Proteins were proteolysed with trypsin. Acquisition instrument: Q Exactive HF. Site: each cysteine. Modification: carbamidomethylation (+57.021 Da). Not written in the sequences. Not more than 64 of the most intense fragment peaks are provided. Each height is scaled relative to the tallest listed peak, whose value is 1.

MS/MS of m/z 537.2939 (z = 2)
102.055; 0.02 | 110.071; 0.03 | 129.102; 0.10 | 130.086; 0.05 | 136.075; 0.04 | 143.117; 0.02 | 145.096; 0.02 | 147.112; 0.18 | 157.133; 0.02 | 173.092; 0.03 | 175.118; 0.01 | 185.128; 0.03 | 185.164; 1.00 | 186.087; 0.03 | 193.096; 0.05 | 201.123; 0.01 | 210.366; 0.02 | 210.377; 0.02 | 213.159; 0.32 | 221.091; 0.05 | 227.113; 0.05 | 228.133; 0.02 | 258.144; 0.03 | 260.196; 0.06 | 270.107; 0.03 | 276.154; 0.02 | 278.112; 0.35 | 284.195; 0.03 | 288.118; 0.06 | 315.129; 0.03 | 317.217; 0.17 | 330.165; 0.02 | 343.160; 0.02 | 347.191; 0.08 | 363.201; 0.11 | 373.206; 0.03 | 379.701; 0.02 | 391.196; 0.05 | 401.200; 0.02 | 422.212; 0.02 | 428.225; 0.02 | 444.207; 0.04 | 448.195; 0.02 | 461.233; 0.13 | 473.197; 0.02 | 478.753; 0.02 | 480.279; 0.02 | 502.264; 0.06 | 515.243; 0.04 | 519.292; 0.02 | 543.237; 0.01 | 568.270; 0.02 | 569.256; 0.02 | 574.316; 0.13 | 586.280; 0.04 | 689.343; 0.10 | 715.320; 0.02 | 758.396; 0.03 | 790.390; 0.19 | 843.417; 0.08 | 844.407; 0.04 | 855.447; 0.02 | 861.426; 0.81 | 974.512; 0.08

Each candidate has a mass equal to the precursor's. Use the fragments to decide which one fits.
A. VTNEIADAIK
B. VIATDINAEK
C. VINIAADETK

Best fit: B
Matched b and y ions by option: 5 for A, 11 for B and 4 for C.

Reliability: confident
Ions assigned: 102.055 imm E, 129.102 y1-H2O, 130.086 y1-NH3, 145.096 internal AT-CO, 147.112 y1, 157.133 internal IA-CO, 173.092 internal AT, 185.128 internal IA, 185.164 a2, 186.087 internal NA, 213.159 b2, 228.133 internal IN, 258.144 y2-H2O, 270.107 internal ATD-H2O, 276.154 y2, 284.195 b3, 288.118 internal ATD, 315.129 internal NAE, 330.165 y3-NH3, 343.160 internal DIN, 347.191 y3, 401.200 internal IATD, 422.212 y8-H2O++, 444.207 y4-NH3, 461.233 y4, 478.753 y9-H2O++, 574.316 y5, 689.343 y6, 790.390 y7, 843.417 y8-H2O, 844.407 y8-NH3, 861.426 y8, 974.512 y9